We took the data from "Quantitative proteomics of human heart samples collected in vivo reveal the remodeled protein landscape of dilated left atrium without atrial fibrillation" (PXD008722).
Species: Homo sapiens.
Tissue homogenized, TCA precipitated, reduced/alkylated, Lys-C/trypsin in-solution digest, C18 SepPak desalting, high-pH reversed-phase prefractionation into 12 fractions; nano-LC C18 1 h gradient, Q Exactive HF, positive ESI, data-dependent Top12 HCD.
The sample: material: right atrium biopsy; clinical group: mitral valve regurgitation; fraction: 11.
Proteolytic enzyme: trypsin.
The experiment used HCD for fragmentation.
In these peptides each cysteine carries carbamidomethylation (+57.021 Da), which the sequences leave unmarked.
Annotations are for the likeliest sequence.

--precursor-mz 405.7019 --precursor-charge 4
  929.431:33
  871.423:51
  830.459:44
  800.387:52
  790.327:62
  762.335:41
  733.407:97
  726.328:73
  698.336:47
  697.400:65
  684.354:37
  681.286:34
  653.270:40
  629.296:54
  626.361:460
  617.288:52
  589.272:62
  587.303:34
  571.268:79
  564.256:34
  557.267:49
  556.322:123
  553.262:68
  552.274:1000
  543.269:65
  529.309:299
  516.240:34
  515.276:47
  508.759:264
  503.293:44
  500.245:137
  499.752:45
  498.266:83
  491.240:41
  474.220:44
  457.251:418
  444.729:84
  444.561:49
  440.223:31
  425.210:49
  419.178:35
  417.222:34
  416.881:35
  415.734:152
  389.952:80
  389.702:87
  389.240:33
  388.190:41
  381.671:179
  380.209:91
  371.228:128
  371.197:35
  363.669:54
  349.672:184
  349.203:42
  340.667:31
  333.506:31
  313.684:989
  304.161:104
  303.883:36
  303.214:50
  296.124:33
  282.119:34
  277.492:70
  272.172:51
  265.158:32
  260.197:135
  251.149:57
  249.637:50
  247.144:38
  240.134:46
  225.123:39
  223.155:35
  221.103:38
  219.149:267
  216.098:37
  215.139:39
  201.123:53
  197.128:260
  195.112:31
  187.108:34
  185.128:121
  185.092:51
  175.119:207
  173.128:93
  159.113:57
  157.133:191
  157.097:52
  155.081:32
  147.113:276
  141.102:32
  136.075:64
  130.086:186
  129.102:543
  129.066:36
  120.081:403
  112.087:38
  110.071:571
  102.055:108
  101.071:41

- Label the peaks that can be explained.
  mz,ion
101.07,Imm-Q
102.06,Imm-E
110.07,Imm-H
129.10,y1-H2O
130.09,y1-NH3
147.11,y1
197.13,a2
225.12,b2
260.20,y2
277.49,y7^3
349.67,y12^4
371.20,y10^3
371.23,y3-H2O
389.24,y3
389.70,precursor-CH4SO^4
389.95,precursor-CH4SO^4 isotope
415.73,y7^2
416.88,y11^3
589.27,b6-CH4SO
653.27,b6
698.34,y12^2
726.33,b7-CH4SO
733.41,y6
762.34,a7
790.33,b7
830.46,y7

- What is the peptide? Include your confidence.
  (-17.03)-QLM(+15.99)HSGHPSEKEIK (prob. 99%)